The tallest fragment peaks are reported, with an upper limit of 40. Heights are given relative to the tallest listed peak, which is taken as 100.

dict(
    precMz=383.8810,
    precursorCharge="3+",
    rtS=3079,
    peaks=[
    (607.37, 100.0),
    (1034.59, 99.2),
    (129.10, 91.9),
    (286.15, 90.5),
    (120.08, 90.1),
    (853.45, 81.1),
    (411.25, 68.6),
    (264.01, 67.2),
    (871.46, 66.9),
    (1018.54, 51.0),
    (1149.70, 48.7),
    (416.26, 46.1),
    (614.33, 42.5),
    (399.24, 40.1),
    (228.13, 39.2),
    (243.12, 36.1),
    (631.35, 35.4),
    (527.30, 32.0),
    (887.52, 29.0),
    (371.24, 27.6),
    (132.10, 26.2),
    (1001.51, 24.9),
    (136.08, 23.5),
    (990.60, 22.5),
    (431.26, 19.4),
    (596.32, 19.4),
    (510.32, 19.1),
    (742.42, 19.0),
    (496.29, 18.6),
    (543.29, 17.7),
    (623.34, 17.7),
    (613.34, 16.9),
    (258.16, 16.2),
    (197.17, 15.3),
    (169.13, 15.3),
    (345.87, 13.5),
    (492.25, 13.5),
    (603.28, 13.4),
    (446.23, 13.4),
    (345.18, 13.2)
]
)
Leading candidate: RELQSKEFL
Estimated confidence: confident, 99%
Elemental formula: C51H84N14O16; Calculated monoisotopic mass: 1148.6190 Da; Intensity explained: 44%; Backbone bonds with an ion: 7 of 8; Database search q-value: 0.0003; Neutral mass: 1148.621 Da
Peak annotations:
ion	m/z
Imm-F	120.08
y1	132.10
a2	258.16
b2	286.15
int SKE	345.18
a3	371.24
b3	399.24
int SKEF	492.25
b4	527.30
b5-H2O	596.32
b5	614.33
y5	623.34
b6	742.42
b7-H2O	853.45
b7	871.46
b8-NH3	1001.51
b8	1018.54

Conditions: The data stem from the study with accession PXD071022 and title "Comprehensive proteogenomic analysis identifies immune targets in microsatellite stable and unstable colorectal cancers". The sample derives from Homo sapiens. Sample details: material: primary tumor tissue (colon); clinical group: colorectal adenocarcinoma; extract: HLA class I peptides (W6/32 immunoprecipitation). These are peptides measured without any protease digest. Instrument for these spectra: Orbitrap Ascend.